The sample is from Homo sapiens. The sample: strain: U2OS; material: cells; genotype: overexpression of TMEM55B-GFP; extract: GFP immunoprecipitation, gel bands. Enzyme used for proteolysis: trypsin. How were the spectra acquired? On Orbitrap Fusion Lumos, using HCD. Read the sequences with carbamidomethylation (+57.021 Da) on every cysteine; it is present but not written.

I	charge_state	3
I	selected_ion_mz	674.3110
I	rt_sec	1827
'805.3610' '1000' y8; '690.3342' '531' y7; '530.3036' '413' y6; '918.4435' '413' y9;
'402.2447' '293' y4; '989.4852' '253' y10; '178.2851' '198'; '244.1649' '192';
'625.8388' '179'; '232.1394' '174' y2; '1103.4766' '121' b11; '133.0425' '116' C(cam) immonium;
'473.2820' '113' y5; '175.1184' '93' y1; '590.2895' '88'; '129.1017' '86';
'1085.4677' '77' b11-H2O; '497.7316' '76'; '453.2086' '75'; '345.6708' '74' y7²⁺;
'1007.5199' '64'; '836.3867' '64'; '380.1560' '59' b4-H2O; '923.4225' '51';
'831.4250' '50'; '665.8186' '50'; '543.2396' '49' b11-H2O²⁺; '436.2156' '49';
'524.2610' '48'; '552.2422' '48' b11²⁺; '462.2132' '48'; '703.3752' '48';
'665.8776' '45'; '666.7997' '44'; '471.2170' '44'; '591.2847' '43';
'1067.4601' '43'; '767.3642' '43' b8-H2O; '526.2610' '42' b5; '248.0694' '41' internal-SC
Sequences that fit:
- EGPNKTGTSCALDCGAGIGR: 0.99
Modifications: only the fixed ones
Calculated monoisotopic mass: 2019.9102 Da
Precursor mass error: +0.5 ppm
Explained intensity: 71%
Bond coverage: 10 of 19
Species: Homo sapiens
Neutral mass: 2019.911 Da
Residues the ladder does not order: E1-K5, T6-C10, G17-I18